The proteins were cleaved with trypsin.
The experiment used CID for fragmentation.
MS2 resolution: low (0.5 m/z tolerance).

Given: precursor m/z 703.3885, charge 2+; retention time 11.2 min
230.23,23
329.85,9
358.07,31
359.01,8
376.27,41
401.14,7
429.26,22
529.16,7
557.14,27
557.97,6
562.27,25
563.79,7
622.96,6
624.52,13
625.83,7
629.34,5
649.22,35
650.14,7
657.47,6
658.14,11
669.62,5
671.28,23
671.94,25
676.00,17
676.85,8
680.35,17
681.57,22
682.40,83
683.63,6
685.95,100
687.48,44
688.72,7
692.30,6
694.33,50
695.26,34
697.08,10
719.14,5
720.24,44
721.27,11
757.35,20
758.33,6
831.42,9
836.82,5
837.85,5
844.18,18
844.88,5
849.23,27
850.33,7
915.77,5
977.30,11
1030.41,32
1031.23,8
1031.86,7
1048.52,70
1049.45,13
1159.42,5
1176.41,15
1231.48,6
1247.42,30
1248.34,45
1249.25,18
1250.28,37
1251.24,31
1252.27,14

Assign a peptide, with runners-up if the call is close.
{"[TMT6plex]-QAQEASGEK[TMT6plex]": 0.99}

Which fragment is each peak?
y1+: 376.27
y3+: 562.27
y4+: 649.22
y5+: 720.24
y6+: 849.23
y7+: 977.30
y8+: 1048.52
b1+: 358.07
b2+: 429.26
b3+: 557.14
b5+: 757.35
b6+: 844.18
b8+: 1030.41
y6-H2O+: 831.42
a2+: 401.14
a3+: 529.16
parent-H2O++: 694.33
b1+ 13C: 359.01
b3+ 13C: 557.97
y4+ 13C: 650.14
y5+ 13C: 721.27
b5+ 13C: 758.33
y6+ 13C: 850.33
b8+ 13C: 1031.23
y8+ 13C: 1049.45

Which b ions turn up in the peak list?
b1, b2, b3, b5, b6 and b8.

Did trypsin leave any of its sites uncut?
No, none.

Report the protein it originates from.
Leiomodin-1 (Lmod1, Q8BVA4, Mus musculus), residues 479 to 487.